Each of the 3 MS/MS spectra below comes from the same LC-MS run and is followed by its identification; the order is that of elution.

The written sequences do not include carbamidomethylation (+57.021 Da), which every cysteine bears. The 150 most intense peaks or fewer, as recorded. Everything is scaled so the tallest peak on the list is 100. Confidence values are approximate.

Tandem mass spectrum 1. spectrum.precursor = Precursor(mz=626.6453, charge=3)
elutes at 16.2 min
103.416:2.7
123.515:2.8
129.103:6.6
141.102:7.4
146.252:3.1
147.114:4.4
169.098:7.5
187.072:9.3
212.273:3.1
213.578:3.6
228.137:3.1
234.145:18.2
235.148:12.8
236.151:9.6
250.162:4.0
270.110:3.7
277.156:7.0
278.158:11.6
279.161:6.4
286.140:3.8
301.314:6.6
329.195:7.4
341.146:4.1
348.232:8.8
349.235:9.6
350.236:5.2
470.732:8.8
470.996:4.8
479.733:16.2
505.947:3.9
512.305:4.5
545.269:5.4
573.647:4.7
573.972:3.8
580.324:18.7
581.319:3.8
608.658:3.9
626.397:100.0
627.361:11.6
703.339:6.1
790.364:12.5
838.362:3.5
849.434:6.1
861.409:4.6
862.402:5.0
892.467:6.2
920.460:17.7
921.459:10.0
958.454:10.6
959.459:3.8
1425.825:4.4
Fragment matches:
* 329.20 = y(3)+
* 545.27 = y(5)+
* 703.34 = y(7)+
* 790.36 = y(8)+
* 861.41 = y(9)+
* 958.45 = y(10)+
* 479.73 = y(10)++
* 580.32 = b(6)+
* 849.43 = b(9)+
* 920.46 = b(10)+
* 470.73 = y(10)-H2O++
* 892.47 = a(10)+
* 270.11 = PDG internal
* 341.15 = APDG internal
* 921.46 = b(10)+ isotope
* 959.46 = y(10)+ isotope
What it could be:
- RPSPAAPDGAPASGTSEPGR (confidence 90%)
Modifications: none
Precursor mass error: +6.0 ppm
Source protein: Matrilin-3 (MATN3, O15232)

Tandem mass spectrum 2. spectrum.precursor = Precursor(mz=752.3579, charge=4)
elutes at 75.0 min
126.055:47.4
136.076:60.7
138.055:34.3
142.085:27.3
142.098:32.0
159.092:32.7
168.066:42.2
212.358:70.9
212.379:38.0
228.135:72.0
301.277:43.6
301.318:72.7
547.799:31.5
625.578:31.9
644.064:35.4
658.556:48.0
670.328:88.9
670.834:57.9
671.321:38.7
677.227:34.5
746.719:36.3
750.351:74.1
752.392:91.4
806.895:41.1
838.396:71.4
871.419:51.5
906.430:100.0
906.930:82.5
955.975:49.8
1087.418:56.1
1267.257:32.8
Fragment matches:
* 838.40 = y(7)+
* 670.33 = y(11)++
* 750.35 = y(12)++
* 806.90 = y(13)++
* 906.43 = y(15)++
* 955.98 = y(16)++
* 671.32 = y(17)+++
* 228.14 = b(2)+
* 136.08 = imm Y
* 670.83 = y(11)++ isotope
* 906.93 = y(15)++ isotope
What it could be:
- VQDLDCYTTVAQLCPFEKPATHCPR (confidence 90%)
Modifications: only the fixed ones
Precursor mass error: +6.4 ppm
Source protein: Cysteine-rich secretory protein LCCL domain-containing 2 (CRISPLD2, Q9H0B8)

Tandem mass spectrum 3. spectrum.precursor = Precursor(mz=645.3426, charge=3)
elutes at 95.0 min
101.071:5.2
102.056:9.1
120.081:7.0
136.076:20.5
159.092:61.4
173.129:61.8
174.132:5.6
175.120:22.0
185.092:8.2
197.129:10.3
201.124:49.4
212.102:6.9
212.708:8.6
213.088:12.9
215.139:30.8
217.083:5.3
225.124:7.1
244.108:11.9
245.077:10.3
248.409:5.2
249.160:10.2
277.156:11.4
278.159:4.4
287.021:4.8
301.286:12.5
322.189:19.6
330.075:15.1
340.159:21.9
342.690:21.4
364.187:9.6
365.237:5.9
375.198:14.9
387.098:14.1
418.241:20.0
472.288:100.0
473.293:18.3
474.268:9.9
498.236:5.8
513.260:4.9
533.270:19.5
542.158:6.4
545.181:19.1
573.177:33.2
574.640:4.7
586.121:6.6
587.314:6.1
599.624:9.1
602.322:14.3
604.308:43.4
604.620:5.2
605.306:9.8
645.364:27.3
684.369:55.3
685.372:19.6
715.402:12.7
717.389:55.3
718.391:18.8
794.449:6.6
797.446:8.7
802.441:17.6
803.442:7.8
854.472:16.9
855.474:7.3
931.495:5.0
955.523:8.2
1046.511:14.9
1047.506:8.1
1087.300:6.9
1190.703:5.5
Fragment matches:
* 175.12 = y(1)+
* 472.29 = y(4)+
* 587.31 = y(5)+
* 684.37 = y(6)+
* 342.69 = y(6)++
* 797.45 = y(7)+
* 854.47 = y(8)+
* 955.52 = y(9)+
* 201.12 = b(2)+
* 364.19 = b(3)+
* 173.13 = a(2)+
* 340.16 = PNQ internal
* 101.07 = imm Q
* 136.08 = imm Y
* 174.13 = a(2)+ isotope
* 473.29 = y(4)+ isotope
* 685.37 = y(6)+ isotope
* 855.47 = y(8)+ isotope
What it could be:
- TVYLYPNQTGLPDPLSR (confidence 99%)
Modifications: none
Precursor mass error: +5.9 ppm
Source protein: Aggrecan core protein (ACAN, P16112)
Probable second peptide in the scan: ELDESLQVAER, charge 2, m/z 644.83; its peaks: y(3)+ 375.20, y(4)+ 474.27, y(5)+ 602.32, y(7)+ 802.44, y(9)+ 1046.51

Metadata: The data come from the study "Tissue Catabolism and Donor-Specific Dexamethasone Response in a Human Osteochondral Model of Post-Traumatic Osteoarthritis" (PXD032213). Taxon: Homo sapiens. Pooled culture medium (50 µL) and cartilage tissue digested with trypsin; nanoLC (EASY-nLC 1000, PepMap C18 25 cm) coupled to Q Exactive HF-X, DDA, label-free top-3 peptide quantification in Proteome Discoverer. The sample: material: articular cartilage; clinical group: normal (Collins grade 0-1); treatment: no treatment; time: 21 days culture; medium: low-glucose phenol red-free DMEM. The peptides come from proteins digested with trypsin. Acquisition: HCD on Q Exactive HF-X.